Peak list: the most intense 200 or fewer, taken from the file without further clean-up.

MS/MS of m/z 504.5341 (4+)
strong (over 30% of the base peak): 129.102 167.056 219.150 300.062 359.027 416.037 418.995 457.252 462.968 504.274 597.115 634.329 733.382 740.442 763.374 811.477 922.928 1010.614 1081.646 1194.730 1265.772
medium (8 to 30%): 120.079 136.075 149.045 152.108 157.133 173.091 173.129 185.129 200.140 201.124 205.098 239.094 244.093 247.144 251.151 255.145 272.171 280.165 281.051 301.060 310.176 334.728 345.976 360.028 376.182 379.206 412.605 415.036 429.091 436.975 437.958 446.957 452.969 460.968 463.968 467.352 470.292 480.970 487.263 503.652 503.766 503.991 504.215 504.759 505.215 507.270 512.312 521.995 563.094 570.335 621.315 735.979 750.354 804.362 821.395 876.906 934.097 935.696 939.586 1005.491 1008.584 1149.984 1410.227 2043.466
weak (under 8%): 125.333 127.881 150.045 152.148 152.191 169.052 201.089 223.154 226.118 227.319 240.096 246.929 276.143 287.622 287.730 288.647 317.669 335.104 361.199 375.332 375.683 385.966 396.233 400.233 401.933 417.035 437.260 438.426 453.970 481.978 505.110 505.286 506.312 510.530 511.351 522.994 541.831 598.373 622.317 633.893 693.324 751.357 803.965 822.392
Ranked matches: {"HIQQNEALAAKAGLLGQPR": "99%"}
Mods: none
Molecular formula: C87H147N29O26
Theoretical neutral mass: 2014.1072 Da
Share of listed intensity explained: 27%
Bond coverage: 15 of 18
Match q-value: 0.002
Protein: Mitochondrial import inner membrane translocase subunit Tim9 (TIMM9, Q9Y5J7)
Protein positions: 71-89
Peak annotations:
272.171 y2
400.233 y3
457.252 y4
570.335 y5
740.442 y7
811.477 y8
939.586 y9
470.292 y9(2+)
1010.614 y10
1081.646 y11
1194.730 y12
1265.772 y13
251.151 b2
379.206 b3
507.270 b4
621.315 b5
750.354 b6
375.683 b6(2+)
821.395 b7
255.145 y2-17
361.199 b3-18
804.362 b7-17
223.154 a2
622.317 b5+i
751.357 b6+i
822.392 b7+i

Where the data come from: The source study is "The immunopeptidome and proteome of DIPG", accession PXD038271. Source species: Homo sapiens. Cell pellets lysed in IGEPAL buffer; serial immunoaffinity capture (BB7.2 then W6/32); acid elution, 5 kDa filter, C18 desalting, iRT spike; nanoLC-MS/MS on Q Exactive Plus, DDA, HCD. The peptides were not produced by a protease digestion step.